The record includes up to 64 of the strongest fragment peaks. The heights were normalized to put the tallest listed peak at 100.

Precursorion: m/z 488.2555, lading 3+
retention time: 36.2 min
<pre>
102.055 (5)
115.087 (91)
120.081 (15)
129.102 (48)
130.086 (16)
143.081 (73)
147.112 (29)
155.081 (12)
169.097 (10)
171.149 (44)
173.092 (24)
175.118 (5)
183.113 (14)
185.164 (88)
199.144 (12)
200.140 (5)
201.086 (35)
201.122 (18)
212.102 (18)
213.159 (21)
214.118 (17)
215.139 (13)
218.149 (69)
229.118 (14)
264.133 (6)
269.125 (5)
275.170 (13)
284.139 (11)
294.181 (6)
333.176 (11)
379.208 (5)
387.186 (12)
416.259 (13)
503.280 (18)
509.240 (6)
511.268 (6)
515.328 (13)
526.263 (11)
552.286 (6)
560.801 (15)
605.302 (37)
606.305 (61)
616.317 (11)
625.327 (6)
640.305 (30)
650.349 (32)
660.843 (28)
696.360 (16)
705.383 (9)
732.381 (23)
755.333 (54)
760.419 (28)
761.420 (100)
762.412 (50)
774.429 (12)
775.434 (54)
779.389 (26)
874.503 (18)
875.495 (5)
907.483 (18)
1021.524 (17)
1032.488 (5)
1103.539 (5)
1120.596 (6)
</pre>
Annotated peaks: 147.112 [y1 +K], 218.149 [y2 +A], 333.176 [y3 +D], 503.280 [y5 +GL], 650.349 [y6 +F], 779.389 [y7 +E], 907.483 [y8 +K], 1021.524 [y9 +N], 511.268 [y9^2], 1120.596 [y10 +V], 560.801 [y10^2], 625.327 [y11^2 +E], 660.843 [y12^2 +A], 696.360 [y13^2 +A], 143.081 [b2 +AA], 214.118 [b3 +A], 129.102 [y1-18], 130.086 [y1-17], 200.140 [y2-18], 201.122 [y2-17], 552.286 [y10-17^2], 616.317 [y11-18^2], 115.087 [a2], 102.055 [immonium E], 120.081 [immonium F]
Best hit: AAAEVNKEFGLDAK
Est. probability: 0.99
Runners-up: none
Modified residues: none
Chemical formula: C64H103N17O22
Monoisotopic mass: 1461.7464 Da
Precursor mass error: -1.2 ppm
Explained intensity: 40%
Bonds covered: 12 of 13
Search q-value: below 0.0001
Residues the ladder does not order: G10-L11

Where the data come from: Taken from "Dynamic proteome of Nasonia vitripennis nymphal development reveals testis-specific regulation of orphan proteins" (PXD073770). Sample species: Nasonia vitripennis. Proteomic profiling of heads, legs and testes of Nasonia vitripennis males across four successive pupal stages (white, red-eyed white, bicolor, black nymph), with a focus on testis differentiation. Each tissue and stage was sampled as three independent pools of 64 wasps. Proteins were cut into peptides with trypsin. The data come from Q Exactive HF.